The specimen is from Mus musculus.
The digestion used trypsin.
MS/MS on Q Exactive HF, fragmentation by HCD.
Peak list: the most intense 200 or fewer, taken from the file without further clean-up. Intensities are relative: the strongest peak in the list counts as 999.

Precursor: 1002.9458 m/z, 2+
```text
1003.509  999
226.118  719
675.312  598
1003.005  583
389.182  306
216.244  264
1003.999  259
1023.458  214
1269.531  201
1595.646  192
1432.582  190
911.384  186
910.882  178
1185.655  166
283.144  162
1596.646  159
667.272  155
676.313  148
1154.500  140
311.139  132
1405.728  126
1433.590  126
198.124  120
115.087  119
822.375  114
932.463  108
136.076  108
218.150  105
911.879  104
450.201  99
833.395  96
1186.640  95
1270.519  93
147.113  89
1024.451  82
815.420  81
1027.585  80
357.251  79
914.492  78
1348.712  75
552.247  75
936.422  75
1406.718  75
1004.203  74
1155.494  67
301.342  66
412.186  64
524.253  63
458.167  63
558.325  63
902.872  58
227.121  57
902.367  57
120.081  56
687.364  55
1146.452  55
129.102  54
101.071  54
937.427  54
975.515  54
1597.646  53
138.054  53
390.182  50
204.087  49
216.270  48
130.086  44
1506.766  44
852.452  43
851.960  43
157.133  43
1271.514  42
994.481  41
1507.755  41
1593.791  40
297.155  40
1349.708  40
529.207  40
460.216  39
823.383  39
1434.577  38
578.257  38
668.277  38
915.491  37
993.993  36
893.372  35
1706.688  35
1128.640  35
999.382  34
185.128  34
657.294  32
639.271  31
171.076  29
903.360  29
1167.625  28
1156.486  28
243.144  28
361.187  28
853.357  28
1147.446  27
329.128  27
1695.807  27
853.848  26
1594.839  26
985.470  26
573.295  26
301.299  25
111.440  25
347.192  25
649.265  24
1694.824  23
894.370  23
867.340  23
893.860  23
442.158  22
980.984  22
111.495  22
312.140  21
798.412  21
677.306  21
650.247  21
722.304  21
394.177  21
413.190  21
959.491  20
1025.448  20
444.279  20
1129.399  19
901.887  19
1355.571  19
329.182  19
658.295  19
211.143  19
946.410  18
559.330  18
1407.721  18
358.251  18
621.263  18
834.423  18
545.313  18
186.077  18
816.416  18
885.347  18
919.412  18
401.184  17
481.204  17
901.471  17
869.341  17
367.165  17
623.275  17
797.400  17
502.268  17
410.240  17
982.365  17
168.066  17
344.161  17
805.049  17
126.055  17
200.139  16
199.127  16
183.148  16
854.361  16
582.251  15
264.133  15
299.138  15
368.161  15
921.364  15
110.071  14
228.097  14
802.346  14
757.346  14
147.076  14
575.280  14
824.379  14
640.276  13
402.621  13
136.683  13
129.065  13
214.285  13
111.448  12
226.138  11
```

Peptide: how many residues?
It has 17 residues.

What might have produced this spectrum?
IAPQYYDMSNFPQCEAK (confident, 99%)

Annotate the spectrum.
101.071: Imm-Q, 120.081: Imm-F, 129.102: y1-H2O, 130.086: y1-NH3, 136.076: Imm-Y, 147.113: y1, 157.133: a2, 185.128: b2, 200.139: y2-H2O, 218.150: y2, 297.155: int. APQ, 329.128: int. PQC, 329.182: y3-H2O, 347.192: y3, 389.182: int. PQY, 390.182: int. PQY iso1, 410.240: b4, 442.158: int. YYD, 450.201: y4, 458.167: int. PQCE, 460.216: int. APQY, 529.207: int. PQCEA, 552.247: int. PQYY, 578.257: y5, 667.272: int. PQYYD, 668.277: int. PQYYD iso1, 675.312: y6, 676.313: y6 iso1, 822.375: y7, 823.383: y7 iso1, 824.379: y7 iso2, 853.357: y14-H2O++, 853.848: y14-NH3++, 902.367: y15-NH3++, 902.872: y15-NH3++ iso1, 910.882: y15++, 911.384: y15++ iso1, 911.879: y15++ iso2, 936.422: y8, 937.427: y8 iso1, 1023.458: y9, 1154.500: y10, 1155.494: y10 iso1, 1269.531: y11, 1432.582: y12, 1433.590: y12 iso1, 1595.646: y13, 1596.646: y13 iso1, 1597.646: y13 iso2, 1706.688: y14-NH3

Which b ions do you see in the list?
b2 and b4.

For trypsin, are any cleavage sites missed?
None present.

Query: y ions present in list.
y1, y2, y3, y4, y5, y6, y7, y8, y9, y10, y11, y12, y13 and y15.